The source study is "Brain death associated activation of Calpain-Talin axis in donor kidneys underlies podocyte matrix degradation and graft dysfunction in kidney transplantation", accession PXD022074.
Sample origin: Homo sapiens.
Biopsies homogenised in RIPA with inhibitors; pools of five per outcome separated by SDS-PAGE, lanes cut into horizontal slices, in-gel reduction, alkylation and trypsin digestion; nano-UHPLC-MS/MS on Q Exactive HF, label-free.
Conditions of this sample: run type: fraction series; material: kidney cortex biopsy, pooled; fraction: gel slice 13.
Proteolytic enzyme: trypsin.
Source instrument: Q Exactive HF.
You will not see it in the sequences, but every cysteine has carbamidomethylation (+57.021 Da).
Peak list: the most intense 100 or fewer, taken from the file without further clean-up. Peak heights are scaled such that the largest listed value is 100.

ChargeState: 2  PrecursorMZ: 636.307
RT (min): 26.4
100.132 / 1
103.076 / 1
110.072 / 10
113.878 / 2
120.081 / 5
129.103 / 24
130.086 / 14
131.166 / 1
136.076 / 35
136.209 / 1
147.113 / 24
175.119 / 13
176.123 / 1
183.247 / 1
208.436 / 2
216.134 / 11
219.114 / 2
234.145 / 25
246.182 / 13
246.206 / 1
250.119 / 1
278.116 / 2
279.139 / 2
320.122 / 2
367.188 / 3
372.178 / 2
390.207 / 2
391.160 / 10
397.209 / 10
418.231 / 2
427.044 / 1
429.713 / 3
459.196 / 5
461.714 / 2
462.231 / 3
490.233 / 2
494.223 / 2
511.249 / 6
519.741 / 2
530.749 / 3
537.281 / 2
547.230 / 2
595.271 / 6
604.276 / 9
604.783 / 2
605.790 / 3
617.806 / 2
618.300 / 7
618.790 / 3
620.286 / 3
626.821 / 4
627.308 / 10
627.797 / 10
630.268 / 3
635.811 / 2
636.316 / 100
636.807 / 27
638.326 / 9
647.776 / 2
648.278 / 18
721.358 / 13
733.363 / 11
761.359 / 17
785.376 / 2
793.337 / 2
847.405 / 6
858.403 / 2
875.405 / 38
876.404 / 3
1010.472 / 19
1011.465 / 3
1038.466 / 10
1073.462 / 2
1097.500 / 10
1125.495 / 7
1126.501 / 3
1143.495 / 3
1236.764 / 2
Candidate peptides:
1) (+42.01)-RSTCTINYSK: 75%
Annotated peaks:
* 875.405 = b7
* 136.076 = immonium Y
* 234.145 = y2
* 147.113 = y1
* 129.103 = y1-H2O
* 1010.472 = a8
* 648.278 = b5
* 761.359 = b6
* 130.086 = y1-NH3
* 216.134 = y2-H2O
* 733.363 = a6
* 1097.500 = a9
* 627.308 = precursor-H2O 2+
* 1038.466 = b8
* 627.797 = precursor-NH3 2+
* 397.209 = y3
* 1125.495 = b9
* 511.249 = y4
* 847.405 = a7
* 876.404 = b7 isotope
* 630.268 = b5-H2O
* 1126.501 = b9 isotope
* 620.286 = a5
* 519.741 = b8 2+
* 278.116 = int. NY
* 372.178 = b6-H2O 2+
* 547.230 = b4
* 494.223 = y4-NH3
* 250.119 = int. NY-CO